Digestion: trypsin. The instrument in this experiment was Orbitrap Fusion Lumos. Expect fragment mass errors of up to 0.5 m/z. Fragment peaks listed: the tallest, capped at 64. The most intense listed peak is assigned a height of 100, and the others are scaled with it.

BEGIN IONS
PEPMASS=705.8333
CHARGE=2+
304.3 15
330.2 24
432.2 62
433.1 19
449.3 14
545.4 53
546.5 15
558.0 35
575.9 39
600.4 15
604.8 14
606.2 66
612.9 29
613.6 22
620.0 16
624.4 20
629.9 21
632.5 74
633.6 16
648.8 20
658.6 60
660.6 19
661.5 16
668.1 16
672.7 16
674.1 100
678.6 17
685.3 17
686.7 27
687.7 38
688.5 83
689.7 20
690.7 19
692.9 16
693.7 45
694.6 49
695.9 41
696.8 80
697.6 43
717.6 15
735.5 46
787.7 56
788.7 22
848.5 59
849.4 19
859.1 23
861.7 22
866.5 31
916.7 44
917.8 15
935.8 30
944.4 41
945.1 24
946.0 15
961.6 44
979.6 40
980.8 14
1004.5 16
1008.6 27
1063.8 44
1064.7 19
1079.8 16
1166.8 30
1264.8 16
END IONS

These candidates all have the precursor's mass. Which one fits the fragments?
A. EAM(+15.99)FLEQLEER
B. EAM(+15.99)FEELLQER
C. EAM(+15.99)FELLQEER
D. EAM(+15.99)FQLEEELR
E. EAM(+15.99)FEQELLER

B

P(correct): 0.99
Fragment annotation: y2 304.3, y3 432.2, y4 545.4, y5 658.6, y6 787.7, y7 916.7, y8 1063.8, y9(2+) 606.2, b5 624.4, b7 866.5, b8 979.6, b7-18 848.5, b8-18 961.6, b3-18 or y5(2+) 330.2, prec-18(2+) 696.8, y3+i 433.1, y4+i 546.5, y6+i 788.7, b7-18+i 849.4, y7+i 917.8, b8+i 980.8, y8+i 1064.7